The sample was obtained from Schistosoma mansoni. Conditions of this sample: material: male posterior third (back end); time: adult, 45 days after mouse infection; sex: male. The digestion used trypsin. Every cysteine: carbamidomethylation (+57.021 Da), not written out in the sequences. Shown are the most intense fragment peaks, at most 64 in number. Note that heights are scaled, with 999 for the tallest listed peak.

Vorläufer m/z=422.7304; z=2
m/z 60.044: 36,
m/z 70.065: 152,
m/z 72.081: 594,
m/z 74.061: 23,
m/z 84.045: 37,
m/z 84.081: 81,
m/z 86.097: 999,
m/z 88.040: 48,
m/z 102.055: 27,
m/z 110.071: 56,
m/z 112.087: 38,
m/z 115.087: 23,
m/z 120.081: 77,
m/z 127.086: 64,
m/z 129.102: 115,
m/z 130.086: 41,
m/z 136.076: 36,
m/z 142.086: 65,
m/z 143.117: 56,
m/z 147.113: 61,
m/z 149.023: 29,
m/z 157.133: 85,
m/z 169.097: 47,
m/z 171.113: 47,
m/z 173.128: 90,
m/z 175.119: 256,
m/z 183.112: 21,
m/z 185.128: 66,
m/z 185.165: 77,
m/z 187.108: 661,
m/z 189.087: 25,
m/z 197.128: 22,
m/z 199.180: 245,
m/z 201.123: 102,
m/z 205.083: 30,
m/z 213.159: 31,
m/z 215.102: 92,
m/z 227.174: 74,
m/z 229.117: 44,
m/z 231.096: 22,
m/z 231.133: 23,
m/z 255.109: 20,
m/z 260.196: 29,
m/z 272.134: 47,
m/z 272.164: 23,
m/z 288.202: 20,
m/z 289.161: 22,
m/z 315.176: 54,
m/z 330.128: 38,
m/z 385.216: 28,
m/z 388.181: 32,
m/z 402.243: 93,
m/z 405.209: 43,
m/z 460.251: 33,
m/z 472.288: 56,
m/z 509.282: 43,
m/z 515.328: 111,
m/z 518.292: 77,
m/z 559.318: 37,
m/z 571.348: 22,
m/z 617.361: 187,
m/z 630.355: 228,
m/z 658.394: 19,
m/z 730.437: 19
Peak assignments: 175.119 -> y1; 289.161 -> y2; 402.243 -> y3; 515.328 -> y4; 630.355 -> y5; 215.102 -> b2; 330.128 -> b3; 272.134 -> y2-17; 385.216 -> y3-17; 88.040 -> a1; 187.108 -> a2; 199.180 -> int IL-28; 201.123 -> int DI-28; 227.174 -> int IL; 229.117 -> int DI; 72.081 -> imm. V; 86.097 -> imm. L/I; 112.087 -> imm. R-17
Best candidate: DVDILNR (confidence 0.99)
Mods: none
Mass error: +1.4 ppm
Matched intensity: 62%
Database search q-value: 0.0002
Residues the ladder does not order: D1-V2